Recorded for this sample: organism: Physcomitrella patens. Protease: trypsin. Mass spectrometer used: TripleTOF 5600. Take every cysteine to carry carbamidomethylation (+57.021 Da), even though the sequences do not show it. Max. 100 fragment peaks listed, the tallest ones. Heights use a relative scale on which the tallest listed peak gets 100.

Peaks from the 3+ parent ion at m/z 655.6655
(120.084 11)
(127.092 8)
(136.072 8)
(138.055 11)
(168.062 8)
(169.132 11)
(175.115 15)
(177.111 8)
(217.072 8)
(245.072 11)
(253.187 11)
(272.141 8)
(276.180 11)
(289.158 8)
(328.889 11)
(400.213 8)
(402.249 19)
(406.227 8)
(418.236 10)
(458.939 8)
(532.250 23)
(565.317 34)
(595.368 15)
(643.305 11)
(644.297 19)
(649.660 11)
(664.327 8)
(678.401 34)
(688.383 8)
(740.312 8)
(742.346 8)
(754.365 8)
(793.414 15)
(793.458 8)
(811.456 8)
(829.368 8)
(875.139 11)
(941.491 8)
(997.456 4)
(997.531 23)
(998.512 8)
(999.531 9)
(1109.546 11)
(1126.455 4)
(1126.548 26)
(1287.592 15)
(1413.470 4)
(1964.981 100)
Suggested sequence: DENRKPVEGFDIYLGGR
How sure: 0.99
Theoretical neutral mass: 1963.9752 Da
Share of listed intensity explained: 54%
Bonds covered: 9 of 16
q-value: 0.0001
Residues whose order the peaks leave open: D1-E2, N3-K5, P6-V7, E8-F10
Identified fragments:
120.08 → immonium F
136.07 → immonium Y
175.12 → y1
245.07 → b2
289.16 → y3
402.25 → y4
565.32 → y5
643.31 → b5
644.30 → b11^2+
649.66 → precursor-H2O^3+
678.40 → y6
793.41 → y7
1109.55 → y10-NH3
1126.55 → y10
1287.59 → b11
1964.98 → precursor